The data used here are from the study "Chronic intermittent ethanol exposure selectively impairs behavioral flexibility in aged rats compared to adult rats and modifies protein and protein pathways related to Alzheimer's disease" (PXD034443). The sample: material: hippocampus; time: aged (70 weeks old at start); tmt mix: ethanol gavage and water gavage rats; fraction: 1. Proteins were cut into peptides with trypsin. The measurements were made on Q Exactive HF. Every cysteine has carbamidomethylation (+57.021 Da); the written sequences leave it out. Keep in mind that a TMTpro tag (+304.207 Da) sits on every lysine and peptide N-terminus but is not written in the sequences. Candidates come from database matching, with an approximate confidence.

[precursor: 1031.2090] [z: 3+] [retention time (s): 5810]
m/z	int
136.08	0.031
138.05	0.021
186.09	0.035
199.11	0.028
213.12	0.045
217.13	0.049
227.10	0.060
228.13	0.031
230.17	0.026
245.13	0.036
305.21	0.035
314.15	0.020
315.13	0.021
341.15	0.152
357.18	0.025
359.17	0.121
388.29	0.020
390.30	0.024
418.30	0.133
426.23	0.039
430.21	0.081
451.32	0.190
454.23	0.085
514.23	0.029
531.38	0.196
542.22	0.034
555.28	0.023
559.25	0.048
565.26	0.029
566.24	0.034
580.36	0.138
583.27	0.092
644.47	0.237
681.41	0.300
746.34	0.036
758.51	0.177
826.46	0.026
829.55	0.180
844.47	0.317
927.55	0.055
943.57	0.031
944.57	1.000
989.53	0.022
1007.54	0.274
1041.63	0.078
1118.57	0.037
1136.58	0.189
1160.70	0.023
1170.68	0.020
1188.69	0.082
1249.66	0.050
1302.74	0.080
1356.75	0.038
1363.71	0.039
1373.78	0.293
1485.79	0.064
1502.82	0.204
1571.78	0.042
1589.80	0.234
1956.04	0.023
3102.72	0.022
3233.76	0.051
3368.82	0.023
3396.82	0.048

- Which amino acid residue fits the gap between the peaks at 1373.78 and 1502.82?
  Observed 129.04, residue mass 129.04, matched to glutamate (E).

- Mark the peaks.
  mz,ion
944.57,b6
844.47,y4
681.41,y3
1373.78,b10
1007.54,y5
644.47,b3
1589.80,y10
1502.82,b11
531.38,b2
451.32,y1
1136.58,y6
829.55,b5
758.51,b4
341.15,int PEN
580.36,y2
418.30,b1
359.17,int PFN
583.27,int PENLE
454.23,int PENL
1188.69,b8
430.21,int PFNA
1302.74,b9
1041.63,b7
1485.79,b11-NH3
227.10,int EP
927.55,b6-NH3
1249.66,y7
217.13,int PF-CO
559.25,int PFNAE
1571.78,y10-H2O
1363.71,y8
1356.75,b10-NH3
1118.57,y6-H2O
746.34,int PENLEY
245.13,int PF
305.21,whole tag
186.09,int NA
228.13,int IN
136.08,Imm-Y
199.11,int EP-CO
826.46,y4-H2O
357.18,int ENL
390.30,a1
1956.04,b15
1160.70,a8
989.53,y5-H2O
315.13,int NAE
1170.68,b8-H2O

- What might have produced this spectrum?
  LLINADPFNAEPENLEYYTEK (almost certain)

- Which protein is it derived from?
  Diacylglycerol kinase (Dgkd, A0ABK0M875), residues 809 to 829; the same sequence is also encoded elsewhere (other genes: 1).

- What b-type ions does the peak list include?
  b1, b2, b3, b4, b5, b6, b7, b8, b9, b10, b11 and b15.

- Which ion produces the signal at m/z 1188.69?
  That peak, m/z 1188.69, is b8: the first 8 residues (LLINADPF), charge 1+.

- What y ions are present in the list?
  y1, y2, y3, y4, y5, y6, y7, y8 and y10.